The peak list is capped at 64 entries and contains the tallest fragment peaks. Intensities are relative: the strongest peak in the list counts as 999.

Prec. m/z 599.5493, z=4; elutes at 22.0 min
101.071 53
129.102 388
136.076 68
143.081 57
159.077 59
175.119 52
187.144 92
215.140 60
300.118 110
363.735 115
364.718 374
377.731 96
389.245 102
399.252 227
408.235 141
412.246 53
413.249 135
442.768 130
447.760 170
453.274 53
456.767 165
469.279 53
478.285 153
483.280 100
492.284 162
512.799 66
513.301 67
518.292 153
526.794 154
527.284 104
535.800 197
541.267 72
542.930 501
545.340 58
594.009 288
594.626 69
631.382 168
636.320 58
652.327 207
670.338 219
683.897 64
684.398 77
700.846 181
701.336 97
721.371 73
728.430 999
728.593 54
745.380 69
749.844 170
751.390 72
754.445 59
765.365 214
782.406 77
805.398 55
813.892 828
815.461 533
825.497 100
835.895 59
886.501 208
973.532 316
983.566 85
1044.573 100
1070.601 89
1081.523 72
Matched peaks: {"y4": 545.340, "y9++": 636.320, "y10++ +E": 700.846, "y11++ +E": 765.365, "y12++ +P": 813.892, "y12+++": 542.930, "b6": 670.338, "y1-H2O": 129.102, "b6-H2O": 652.327, "a2": 215.140, "internal PSD": 300.118, "imm. Y": 136.076}
Candidate sequences:
* EIKPSDVPEEERDYYLERK - fairly confident, 90%
Molecular formula: C105H163N27O37
Error: -0.9 ppm
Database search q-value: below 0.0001
From protein: succinate dehydrogenase (Amuc_0985, B2UQS9)
Protein positions: 317-335
Precursor neutral mass: 2394.168 Da
Order not fixed by the main ion series: E1-D6, E11-Y15, L16-K19

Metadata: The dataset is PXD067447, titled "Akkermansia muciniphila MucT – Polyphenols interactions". The sample material stems from Akkermansia muciniphila ATCC BAA-835. The sample: strain: MucT (ATCC BAA-835); material: cells; medium: basal medium; treatment: vehicle control; time: 21 h. Proteins were digested with trypsin. Data were collected with HCD fragmentation on Orbitrap Exploris 480.